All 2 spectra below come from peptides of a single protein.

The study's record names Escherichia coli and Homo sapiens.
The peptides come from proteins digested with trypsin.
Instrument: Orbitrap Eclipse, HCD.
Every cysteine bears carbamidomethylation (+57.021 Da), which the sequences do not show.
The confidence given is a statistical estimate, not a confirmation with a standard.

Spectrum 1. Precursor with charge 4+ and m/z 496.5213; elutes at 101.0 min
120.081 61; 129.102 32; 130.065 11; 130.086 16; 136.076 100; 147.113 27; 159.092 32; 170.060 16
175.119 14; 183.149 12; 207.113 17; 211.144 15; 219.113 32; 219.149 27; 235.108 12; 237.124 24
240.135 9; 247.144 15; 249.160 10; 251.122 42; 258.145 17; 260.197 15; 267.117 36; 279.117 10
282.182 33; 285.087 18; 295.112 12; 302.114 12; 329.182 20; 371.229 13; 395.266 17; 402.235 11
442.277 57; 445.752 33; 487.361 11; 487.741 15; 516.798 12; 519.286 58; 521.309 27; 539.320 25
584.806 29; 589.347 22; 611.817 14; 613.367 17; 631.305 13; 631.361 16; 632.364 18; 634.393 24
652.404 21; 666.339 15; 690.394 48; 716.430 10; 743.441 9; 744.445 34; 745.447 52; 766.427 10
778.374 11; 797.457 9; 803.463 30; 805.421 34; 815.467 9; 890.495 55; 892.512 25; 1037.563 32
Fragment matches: 120.081 is imm F; 129.102 is y1-18; 130.086 is y1-17; 136.076 is imm Y; 147.113 is y1; 183.149 is internal PL-28; 207.113 is internal FS-28; 211.144 is internal PL; 235.108 is internal FS; 240.135 is b2-18; 251.122 is internal MF-28; 258.145 is b2; 260.197 is y2; 267.117 is internal YM-28; 279.117 is internal MF; 282.182 is internal PLA; 295.112 is internal YM; 395.266 is internal PLAL; 402.235 is y7^2; 445.752 is y8^2; 487.361 is y4; 519.286 is y9^2; 521.309 is b5-18; 539.320 is b5; 584.806 is y10^2; 634.393 is b6-18; 652.404 is b6; 666.339 is y11^2; 716.430 is y6; 797.457 is b7-18; 803.463 is y7; 815.467 is b7; 890.495 is y8; 1037.563 is y9
Proposed peptide: EKPLALYMFSSNDKVIK 0.99
Further peaks fit a co-eluting peptide: WDTFPLGR, 2+, precursor 496.25. Ions: 175.119 is y1; 302.114 is b2; 442.277 is y4; 589.347 is y5; 690.394 is y6; 805.421 is y7

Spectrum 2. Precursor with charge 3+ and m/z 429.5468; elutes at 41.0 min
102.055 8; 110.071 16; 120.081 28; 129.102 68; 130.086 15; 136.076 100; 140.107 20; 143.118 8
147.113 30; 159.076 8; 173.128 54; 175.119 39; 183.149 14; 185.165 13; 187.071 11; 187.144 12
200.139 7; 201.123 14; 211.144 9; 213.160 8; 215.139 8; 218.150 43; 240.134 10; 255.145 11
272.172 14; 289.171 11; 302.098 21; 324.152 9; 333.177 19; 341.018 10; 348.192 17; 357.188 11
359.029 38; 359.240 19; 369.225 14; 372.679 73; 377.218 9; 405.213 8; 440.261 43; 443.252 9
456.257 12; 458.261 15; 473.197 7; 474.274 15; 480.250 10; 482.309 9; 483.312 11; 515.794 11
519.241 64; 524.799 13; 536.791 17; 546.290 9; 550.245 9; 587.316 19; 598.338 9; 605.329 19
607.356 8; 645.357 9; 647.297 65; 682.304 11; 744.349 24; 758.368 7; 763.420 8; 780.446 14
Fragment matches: 102.055 is imm E; 120.081 is imm F; 129.102 is y1-18; 130.086 is y1-17; 136.076 is imm Y; 147.113 is y1; 173.128 is a2; 200.139 is y2-18; 201.123 is b2; 218.150 is y2; 302.098 is internal GED; 333.177 is y3; 405.213 is internal KEF; 458.261 is b4; 519.241 is y5; 587.316 is b5-18; 605.329 is b5; 682.304 is y6
Proposed peptide: SLKEFYGEDAK 0.99

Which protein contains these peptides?
Aldehyde dehydrogenase, dimeric NADP-preferring (ALDH3A1, P30838, Homo sapiens).

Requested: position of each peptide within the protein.
SLKEFYGEDAK (267-277), EKPLALYMFSSNDKVIK (359-375).

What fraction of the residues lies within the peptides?
6%, that is 28 of 453 residues.